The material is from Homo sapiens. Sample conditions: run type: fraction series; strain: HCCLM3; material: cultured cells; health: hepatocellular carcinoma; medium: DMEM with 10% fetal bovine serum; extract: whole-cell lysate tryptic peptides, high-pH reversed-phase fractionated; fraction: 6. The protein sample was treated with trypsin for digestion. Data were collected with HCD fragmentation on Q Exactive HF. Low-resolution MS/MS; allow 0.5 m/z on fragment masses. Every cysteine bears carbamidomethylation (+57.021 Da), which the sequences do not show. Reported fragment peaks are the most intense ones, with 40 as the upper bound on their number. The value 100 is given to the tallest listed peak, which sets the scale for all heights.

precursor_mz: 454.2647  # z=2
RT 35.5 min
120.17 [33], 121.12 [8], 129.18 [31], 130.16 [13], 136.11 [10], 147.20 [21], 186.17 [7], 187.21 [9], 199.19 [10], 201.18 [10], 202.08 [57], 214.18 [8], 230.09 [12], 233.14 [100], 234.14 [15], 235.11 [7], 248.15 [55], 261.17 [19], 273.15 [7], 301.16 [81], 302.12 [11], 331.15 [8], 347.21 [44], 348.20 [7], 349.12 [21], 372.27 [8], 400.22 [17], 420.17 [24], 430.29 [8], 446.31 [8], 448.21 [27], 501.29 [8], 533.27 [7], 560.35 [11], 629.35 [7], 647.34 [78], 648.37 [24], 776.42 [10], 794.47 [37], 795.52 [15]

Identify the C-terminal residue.
Lysine (K).

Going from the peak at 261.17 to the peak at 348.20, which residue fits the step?
The gap equals 87.03 and corresponds to serine (S), which has a residue mass of 87.03.

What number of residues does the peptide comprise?
Residue count: 8.

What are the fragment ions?
y1 +K at 147.20 | y2 +T at 248.15 | y3 +V at 347.21 | y4 +V at 446.31 | y5 +N at 560.35 | y6 +S at 647.34 | y7 +F at 794.47 | b2 +LF at 261.17 | b3 +S at 348.20 | y1-H2O at 129.18 | y2-H2O at 230.09 | y6-H2O at 629.35 | y7-H2O at 776.42 | a2 at 233.14 | a5 at 533.27 | imm F at 120.17 | y6 iso1 at 648.37 | y7 iso1 at 795.52

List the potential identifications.
1. LFSNVVTK [0.99]

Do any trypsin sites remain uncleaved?
Missed sites: 0.

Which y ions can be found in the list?
y1, y2, y3, y4, y5, y6 and y7.